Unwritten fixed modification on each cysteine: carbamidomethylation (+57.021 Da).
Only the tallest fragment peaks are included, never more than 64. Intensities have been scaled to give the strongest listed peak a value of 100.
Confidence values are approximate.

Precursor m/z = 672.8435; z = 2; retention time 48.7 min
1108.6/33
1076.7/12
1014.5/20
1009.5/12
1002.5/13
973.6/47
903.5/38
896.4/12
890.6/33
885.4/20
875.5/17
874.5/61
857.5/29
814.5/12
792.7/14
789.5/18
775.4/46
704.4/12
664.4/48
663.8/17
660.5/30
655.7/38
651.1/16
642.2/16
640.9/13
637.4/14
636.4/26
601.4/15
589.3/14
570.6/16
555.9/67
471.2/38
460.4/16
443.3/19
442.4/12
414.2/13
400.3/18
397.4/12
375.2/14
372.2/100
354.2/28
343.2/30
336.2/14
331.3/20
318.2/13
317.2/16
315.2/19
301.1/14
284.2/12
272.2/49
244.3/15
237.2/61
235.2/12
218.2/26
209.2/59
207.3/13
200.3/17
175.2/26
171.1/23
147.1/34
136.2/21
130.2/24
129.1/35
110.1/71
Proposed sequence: AYHVVDEAELAK 99%
Elemental formula: C60H93N15O20; Calculated monoisotopic mass: 1343.6721 Da; Precursor error: +0.2 ppm; Intensity explained: 50%; Neutral mass: 1343.672 Da; Residues whose order the peaks leave open: A1-Y2
Interpreted peaks:
1108.6/33 [?]
1076.7/12 [?]
1014.5/20 [b9]
1009.5/12 [?]
1002.5/13 [?]
973.6/47 [y9]
903.5/38 [?]
896.4/12 [?]
890.6/33 [?]
885.4/20 [b8]
875.5/17 [y8 M+1]
874.5/61 [y8]
857.5/29 [y8-17 or a8]
814.5/12 [b7]
792.7/14 [?]
789.5/18 [?]
775.4/46 [y7]
704.4/12 [?]
664.4/48 [?]
663.8/17 [prec-18^2+]
660.5/30 [y6]
655.7/38 [?]
651.1/16 [?]
642.2/16 [?]
640.9/13 [?]
637.4/14 [?]
636.4/26 [?]
601.4/15 [?]
589.3/14 [?]
570.6/16 [?]
555.9/67 [y10^2+]
471.2/38 [b4]
460.4/16 [y4]
443.3/19 [a4 or y4-17]
442.4/12 [y4-18]
414.2/13 [?]
400.3/18 [?]
397.4/12 [?]
375.2/14 [?]
372.2/100 [b3]
354.2/28 [b3-18]
343.2/30 [?]
336.2/14 [?]
331.3/20 [y3]
318.2/13 [?]
317.2/16 [?]
315.2/19 [?]
301.1/14 [?]
284.2/12 [?]
272.2/49 [?]
244.3/15 [?]
237.2/61 [?]
235.2/12 [b2]
218.2/26 [y2]
209.2/59 [?]
207.3/13 [a2]
200.3/17 [y2-18]
175.2/26 [?]
171.1/23 [?]
147.1/34 [y1]
136.2/21 [imm Y]
130.2/24 [?]
129.1/35 [y1-18]
110.1/71 [imm H]

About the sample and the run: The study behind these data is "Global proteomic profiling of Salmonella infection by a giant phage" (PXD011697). The protease here was trypsin. Data were collected on Orbitrap Fusion Lumos. Low-resolution MS/MS; allow 0.5 m/z on fragment masses.